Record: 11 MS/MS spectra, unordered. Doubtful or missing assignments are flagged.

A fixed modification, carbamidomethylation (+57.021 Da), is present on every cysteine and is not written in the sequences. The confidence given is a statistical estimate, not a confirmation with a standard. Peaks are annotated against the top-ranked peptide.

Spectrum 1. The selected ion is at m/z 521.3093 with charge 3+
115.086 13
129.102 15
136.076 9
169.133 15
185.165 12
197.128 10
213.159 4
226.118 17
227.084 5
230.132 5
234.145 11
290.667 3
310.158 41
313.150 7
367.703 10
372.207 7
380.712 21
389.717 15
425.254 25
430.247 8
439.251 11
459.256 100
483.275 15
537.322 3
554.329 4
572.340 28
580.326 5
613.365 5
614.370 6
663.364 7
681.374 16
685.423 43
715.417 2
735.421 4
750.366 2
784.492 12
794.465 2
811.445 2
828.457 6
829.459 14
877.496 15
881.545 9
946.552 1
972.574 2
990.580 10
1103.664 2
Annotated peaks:
129.102: y1-H2O
169.133: internal-PV-CO
185.165: internal-VL-CO
197.128: internal-PV
213.159: internal-VL
226.118: internal-PQ
230.132: y4²⁺
234.145: y2
290.667: b3²⁺
313.150: internal-PQS
380.712: b5-H2O²⁺
389.717: b5²⁺
430.247: b6-H2O²⁺
439.251: b6²⁺
459.256: y4
483.275: b2
554.329: y5-H2O
572.340: y5
580.326: b3
663.364: b4-H2O
681.374: b4
685.423: y6
784.492: y7
877.496: b6
881.545: y8
972.574: b7-H2O
990.580: b7
1103.664: b8
Assignment: KK[+226.0776]PTPVLLPQSK 70%; K[+226.0776]KPTPVLLPQSK 20%
Positional isomers that this scan does not fully resolve.
Taxon: Homo sapiens
Observed mass: 1560.906 Da

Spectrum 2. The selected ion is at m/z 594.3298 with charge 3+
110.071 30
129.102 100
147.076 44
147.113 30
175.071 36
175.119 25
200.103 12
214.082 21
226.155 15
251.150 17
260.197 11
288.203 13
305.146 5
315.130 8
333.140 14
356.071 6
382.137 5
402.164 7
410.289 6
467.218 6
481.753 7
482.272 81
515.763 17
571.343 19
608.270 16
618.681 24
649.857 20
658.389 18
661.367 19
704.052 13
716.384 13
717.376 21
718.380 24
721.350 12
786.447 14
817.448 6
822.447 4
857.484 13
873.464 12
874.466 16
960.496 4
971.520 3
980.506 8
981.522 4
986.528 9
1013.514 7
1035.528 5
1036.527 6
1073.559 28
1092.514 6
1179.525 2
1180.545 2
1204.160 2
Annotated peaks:
175.119: y1
288.203: y2
482.272: b4
649.857: y11²⁺
658.389: y5
786.447: y6
857.484: y7
986.528: y8
1073.559: y9
Assignment: RPLDPKSEAQLQEIR at M+1 99%
Formula: C76H130N24O25
Explained intensity: 26%
Taxon: Homo sapiens
Observed mass: 1779.968 Da (M+1 peak)
Residues whose order the peaks leave open: R1-D4, P5-K6, L11-E13

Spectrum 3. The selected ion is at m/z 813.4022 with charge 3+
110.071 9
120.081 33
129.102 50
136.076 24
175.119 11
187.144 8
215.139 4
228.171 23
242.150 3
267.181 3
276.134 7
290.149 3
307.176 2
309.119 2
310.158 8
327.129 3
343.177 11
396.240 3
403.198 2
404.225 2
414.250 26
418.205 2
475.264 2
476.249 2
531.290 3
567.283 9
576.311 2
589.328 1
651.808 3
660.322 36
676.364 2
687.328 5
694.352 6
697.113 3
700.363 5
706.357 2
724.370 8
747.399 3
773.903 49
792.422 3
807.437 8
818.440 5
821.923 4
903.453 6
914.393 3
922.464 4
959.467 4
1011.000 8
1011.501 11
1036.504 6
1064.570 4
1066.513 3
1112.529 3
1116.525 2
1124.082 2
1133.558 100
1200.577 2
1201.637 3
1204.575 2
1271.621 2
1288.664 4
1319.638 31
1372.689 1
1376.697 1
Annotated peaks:
110.071: imm H
120.081: imm F
129.102: y1-H2O
136.076: imm Y
290.149: b3
418.205: b4
476.249: y4
589.328: y5
676.364: y6
747.399: y7
818.440: y8
821.923: y13²⁺
903.453: y14²⁺
1011.000: y16²⁺
1011.501: y16²⁺ isotope
1064.570: y10
1066.513: y17-NH3²⁺
1201.637: y11
1271.621: y12-NH3
1288.664: y12
Assignment: AAFQSQYK[+226.0776]SHFVAASLSNQK 75%; none of these 25%
Observed mass: 2437.185 Da

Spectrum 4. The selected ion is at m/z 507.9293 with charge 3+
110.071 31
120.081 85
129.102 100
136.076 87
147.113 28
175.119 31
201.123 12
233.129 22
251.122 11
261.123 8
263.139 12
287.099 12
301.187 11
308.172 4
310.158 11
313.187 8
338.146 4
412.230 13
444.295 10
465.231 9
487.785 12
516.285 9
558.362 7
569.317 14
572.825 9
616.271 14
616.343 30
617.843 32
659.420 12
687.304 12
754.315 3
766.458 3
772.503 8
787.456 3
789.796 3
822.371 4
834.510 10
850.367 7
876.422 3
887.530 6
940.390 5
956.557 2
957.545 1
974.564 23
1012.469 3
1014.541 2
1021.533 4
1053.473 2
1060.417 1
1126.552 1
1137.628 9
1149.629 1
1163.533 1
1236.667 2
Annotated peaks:
136.076: imm Y
175.119: y1
287.099: b4
444.295: y4
487.785: y9²⁺
569.317: y10²⁺
617.843: y11²⁺
659.420: y6
772.503: y7
887.530: y8
956.557: y9-H2O
957.545: y9-NH3
974.564: y9
1137.628: y10
Assignment: GGGDPYSDLSKGVLR at M+1 99%
Formula: C65H105N19O23
Explained intensity: 34%
Taxon: Homo sapiens
Observed mass: 1520.766 Da (M+1 peak)
Residues whose order the peaks leave open: G1-D4, S10-K11, G12-L14

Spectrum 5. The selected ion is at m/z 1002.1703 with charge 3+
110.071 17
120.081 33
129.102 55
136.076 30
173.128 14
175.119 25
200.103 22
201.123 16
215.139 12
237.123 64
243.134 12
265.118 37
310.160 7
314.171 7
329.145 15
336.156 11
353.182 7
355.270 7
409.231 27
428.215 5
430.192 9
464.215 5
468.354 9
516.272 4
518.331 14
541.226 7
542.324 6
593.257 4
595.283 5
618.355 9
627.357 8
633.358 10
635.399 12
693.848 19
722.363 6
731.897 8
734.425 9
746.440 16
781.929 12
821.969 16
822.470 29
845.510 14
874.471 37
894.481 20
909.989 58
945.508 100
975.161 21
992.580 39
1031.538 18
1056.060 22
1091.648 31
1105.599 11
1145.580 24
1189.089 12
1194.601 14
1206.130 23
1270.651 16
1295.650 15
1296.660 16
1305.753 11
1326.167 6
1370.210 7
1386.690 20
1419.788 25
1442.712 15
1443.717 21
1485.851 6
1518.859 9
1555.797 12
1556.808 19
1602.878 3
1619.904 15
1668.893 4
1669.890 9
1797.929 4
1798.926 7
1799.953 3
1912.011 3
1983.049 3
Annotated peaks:
110.071: imm H
120.081: imm F
136.076: imm Y
175.119: y1
237.123: a2
265.118: b2
314.171: internal-Q[+0.9840]AL
329.145: internal-AQE
336.156: b3
409.231: y3
430.192: internal-ESNV
464.215: b4
516.272: y9²⁺
593.257: b5
635.399: y5
894.481: y8
1031.538: y9
1056.060: y18²⁺
1194.601: y10
1206.130: y21²⁺
1270.651: y22²⁺
1295.650: y11
1296.660: y11 isotope
1326.167: y23-NH3²⁺
1442.712: y12
1443.717: y12 isotope
1555.797: y13
1556.808: y13 isotope
1668.893: y14
1669.890: y14 isotope
1797.929: y15
1798.926: y15 isotope
Assignment: TYAQESNVQ[+0.9840]ALEILFTYHGSDLLPHR at M+1 80%; TYAQESN[+0.9840]VQALEILFTYHGSDLLPHR at M+1 10%
Taxon: Homo sapiens
Observed mass: 3003.489 Da (M+1 peak)

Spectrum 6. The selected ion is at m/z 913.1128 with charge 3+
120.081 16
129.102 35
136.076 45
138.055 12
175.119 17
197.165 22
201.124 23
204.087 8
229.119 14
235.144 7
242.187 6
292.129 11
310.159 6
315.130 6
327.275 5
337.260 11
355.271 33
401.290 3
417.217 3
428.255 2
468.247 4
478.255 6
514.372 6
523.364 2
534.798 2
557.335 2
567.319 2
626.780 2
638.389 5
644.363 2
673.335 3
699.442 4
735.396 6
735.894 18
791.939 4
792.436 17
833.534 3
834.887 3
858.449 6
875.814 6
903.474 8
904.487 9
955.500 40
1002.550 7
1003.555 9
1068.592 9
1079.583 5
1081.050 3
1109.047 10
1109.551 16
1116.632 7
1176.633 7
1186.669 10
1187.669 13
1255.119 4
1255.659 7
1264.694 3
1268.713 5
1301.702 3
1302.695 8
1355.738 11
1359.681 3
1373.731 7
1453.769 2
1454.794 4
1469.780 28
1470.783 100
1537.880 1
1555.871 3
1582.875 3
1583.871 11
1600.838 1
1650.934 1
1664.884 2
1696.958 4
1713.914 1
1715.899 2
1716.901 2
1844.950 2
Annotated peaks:
120.081: imm F
136.076: imm Y
175.119: y1
201.124: a2
229.119: b2
478.255: y8²⁺
534.798: y9²⁺
673.335: y5
858.449: y7
955.500: y8
1068.592: y9
1109.047: y20²⁺
1109.551: y20²⁺ isotope
1268.713: y11
1355.738: y12
1454.794: y13
1555.871: y14
1715.899: y15
1716.901: y15 isotope
1844.950: y16
Assignment: EVYQGSEVECTVSSLLPGKTYSFR at M+1 98%
Formula: C120H186N30O41S
Explained intensity: 31%
Taxon: Homo sapiens
Observed mass: 2736.317 Da (M+1 peak)
Residues whose order the peaks leave open: E1-V2, Y3-Q4, G5-V8, S14-L15, G18-K19, T20-F23

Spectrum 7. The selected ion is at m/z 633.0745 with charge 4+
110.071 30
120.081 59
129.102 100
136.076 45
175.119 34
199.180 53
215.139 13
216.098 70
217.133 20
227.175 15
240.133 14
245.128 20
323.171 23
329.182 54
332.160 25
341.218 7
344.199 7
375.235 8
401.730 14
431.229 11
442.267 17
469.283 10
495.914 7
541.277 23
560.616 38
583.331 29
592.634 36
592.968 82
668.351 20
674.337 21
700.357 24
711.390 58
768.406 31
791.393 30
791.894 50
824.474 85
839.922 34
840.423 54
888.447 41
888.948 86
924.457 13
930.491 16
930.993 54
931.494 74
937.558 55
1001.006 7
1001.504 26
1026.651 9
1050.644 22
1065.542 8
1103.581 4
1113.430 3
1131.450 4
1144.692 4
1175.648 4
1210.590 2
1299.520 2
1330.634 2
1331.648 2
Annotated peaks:
110.071: imm H
120.081: imm F
175.119: y1
323.171: internal-PGPA
332.160: internal-PFS
344.199: b3
401.730: y6²⁺
431.229: b4
592.634: y15³⁺
592.968: y15³⁺ isotope
674.337: y11²⁺
791.393: y13²⁺
791.894: y13²⁺ isotope
839.922: y14²⁺
840.423: y14²⁺ isotope
888.447: y15²⁺
888.948: y15²⁺ isotope
1001.006: y18²⁺
1001.504: y18²⁺ isotope
1330.634: y11-NH3
1331.648: y11-NH3 isotope
Assignment: VPFSPGPAPPPHMGELDQERLTR at M+1 90%
Formula: C112H174N32O33S
Explained intensity: 39%
Taxon: Homo sapiens
Observed mass: 2528.269 Da (M+1 peak)
Residues whose order the peaks leave open: V1-F3, G6-A8, P11-H12, M13-D17, Q18-T22

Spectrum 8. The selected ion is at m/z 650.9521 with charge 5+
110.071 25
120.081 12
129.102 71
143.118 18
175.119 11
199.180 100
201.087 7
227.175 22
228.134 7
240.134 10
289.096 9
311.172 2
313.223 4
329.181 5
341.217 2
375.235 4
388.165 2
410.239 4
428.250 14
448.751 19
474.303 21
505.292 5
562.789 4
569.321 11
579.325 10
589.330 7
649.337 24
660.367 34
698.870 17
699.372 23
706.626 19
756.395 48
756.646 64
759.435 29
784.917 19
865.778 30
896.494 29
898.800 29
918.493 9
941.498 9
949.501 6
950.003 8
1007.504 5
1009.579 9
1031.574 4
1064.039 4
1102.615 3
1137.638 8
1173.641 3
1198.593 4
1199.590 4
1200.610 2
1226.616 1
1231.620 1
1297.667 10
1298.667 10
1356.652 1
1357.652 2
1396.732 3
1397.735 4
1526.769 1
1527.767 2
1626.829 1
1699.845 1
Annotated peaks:
110.071: imm H
175.119: y1
199.180: a2
201.087: internal-AE
227.175: b2
228.134: internal-VQ
289.096: internal-CGA
311.172: internal-AEK-H2O
329.181: internal-AEK
375.235: y3
388.165: internal-VCGA
428.250: internal-AEKV
448.751: y8²⁺
474.303: y4
505.292: y9²⁺
569.321: y11²⁺
589.330: y5
649.337: y12²⁺
660.367: y6
698.870: y13²⁺
699.372: y13²⁺ isotope
759.435: y7
896.494: y8
949.501: y18²⁺
950.003: y18²⁺ isotope
1009.579: y9
1137.638: y11
1297.667: y12
1298.667: y12 isotope
1396.732: y13
1397.735: y13 isotope
Assignment: LIAEKVQAERPDTMLGVVCGALHVADVSLR at M+3 90%
Formula: C140H239N41O43S2
Explained intensity: 55%
Taxon: Homo sapiens
Observed mass: 3249.724 Da (M+3 peak)
Residues whose order the peaks leave open: A3-D12, T13-V17, G20-A21, S28-L29

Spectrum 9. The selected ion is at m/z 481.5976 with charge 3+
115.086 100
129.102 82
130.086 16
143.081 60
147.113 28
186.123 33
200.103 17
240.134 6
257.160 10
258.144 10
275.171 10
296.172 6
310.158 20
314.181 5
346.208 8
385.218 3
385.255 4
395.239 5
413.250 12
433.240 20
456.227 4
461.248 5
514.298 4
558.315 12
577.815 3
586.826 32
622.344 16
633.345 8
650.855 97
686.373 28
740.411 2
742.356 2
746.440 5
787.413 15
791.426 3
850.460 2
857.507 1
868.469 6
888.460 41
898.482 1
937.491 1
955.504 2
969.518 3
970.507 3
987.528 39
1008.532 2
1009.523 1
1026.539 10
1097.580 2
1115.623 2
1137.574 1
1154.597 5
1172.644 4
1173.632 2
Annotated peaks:
115.086: a2
129.102: y1-H2O
130.086: y1-NH3
143.081: b2
147.113: y1
186.123: internal-GK
200.103: b3
257.160: y2-H2O
258.144: y2-NH3
275.171: y2
314.181: internal-GAGK
346.208: y3
433.240: y4
456.227: internal-TK[+226.0776]
558.315: y8²⁺
577.815: y9-H2O²⁺
586.826: y9²⁺
622.344: y10²⁺
650.855: y11²⁺
686.373: y12²⁺
787.413: y5
888.460: y6
969.518: y7-H2O
970.507: y7-NH3
987.528: y7
1097.580: b10
1115.623: y8
1172.644: y9
Assignment: AAGAGKVTK[+226.0776]SAQK 90%
Formula: C61H107N19O19S
Mass error: -0.1 ppm
Explained intensity: 85%
Observed mass: 1441.771 Da
Residues whose order the peaks leave open: none

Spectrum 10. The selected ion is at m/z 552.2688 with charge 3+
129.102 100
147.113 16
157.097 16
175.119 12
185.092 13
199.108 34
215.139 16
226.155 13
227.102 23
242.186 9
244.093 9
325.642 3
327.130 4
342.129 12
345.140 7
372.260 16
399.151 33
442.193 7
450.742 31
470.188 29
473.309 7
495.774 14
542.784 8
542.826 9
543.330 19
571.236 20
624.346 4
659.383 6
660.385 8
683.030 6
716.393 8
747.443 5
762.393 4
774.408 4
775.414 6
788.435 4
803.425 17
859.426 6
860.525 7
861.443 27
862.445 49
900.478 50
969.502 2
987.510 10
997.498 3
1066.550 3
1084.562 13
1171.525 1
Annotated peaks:
129.102: y1-H2O
147.113: y1
157.097: internal-PS-CO
185.092: internal-PS
199.108: a2
226.155: internal-PK
227.102: b2
244.093: internal-NE
327.130: internal-NET-H2O
342.129: b3
345.140: internal-NET
372.260: y3
399.151: b4
442.193: a5
450.742: y8²⁺
470.188: b5
473.309: y4
542.784: y10²⁺
571.236: b6
716.393: y6
803.425: y7
900.478: y8
969.502: y9-H2O
987.510: y9
1066.550: y10-H2O
1084.562: y10
Assignment: [+26.0157]-AEDGATPSPSNETPKK 90%
Mass error: -0.0 ppm
Explained intensity: 70%
Taxon: Homo sapiens
Observed mass: 1653.785 Da
Residues whose order the peaks leave open: A1-E2, N11-E12, P14-K15

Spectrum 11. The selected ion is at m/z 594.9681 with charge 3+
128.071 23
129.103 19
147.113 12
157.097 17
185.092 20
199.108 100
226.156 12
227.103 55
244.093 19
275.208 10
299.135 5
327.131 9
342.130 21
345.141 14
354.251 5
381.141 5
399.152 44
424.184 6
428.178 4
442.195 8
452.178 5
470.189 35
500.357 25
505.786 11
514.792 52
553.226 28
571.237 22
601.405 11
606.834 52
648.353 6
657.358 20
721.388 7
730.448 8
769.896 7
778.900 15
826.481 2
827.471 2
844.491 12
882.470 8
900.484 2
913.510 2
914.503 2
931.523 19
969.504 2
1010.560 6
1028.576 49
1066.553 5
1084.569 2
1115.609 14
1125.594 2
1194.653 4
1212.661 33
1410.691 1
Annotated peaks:
129.103: y1-H2O
147.113: y1
157.097: internal-PS-CO
185.092: internal-PS
199.108: a2
226.156: internal-PK
227.103: b2
244.093: internal-NE
275.208: y2
299.135: internal-PSN
327.131: internal-NET-H2O
342.130: b3
345.141: internal-NET
354.251: internal-PKK
381.141: b4-H2O
399.152: b4
428.178: internal-PSNE
442.195: a5
452.178: b5-H2O
470.189: b5
500.357: y4
505.786: y9-H2O²⁺
514.792: y9²⁺
553.226: b6-H2O
571.237: b6
601.405: y5
606.834: y11²⁺
648.353: y12-H2O²⁺
657.358: y12²⁺
721.388: y14²⁺
730.448: y6
769.896: y15-H2O²⁺
778.900: y15²⁺
826.481: y7-H2O
827.471: y7-NH3
844.491: y7
913.510: y8-H2O
914.503: y8-NH3
931.523: y8
1010.560: y9-H2O
1028.576: y9
1115.609: y10
1194.653: y11-H2O
1212.661: y11
Assignment: [+26.0157]-AEDGATPSPSNETPKKK 90%
Mass error: +1.6 ppm
Explained intensity: 94%
Taxon: Homo sapiens
Observed mass: 1781.882 Da
Residues whose order the peaks leave open: A1-E2, P14-K15

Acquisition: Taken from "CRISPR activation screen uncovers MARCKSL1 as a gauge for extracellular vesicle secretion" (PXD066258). Sample source (organism): Homo sapiens. The peptides come from proteins digested with trypsin. These are HCD spectra.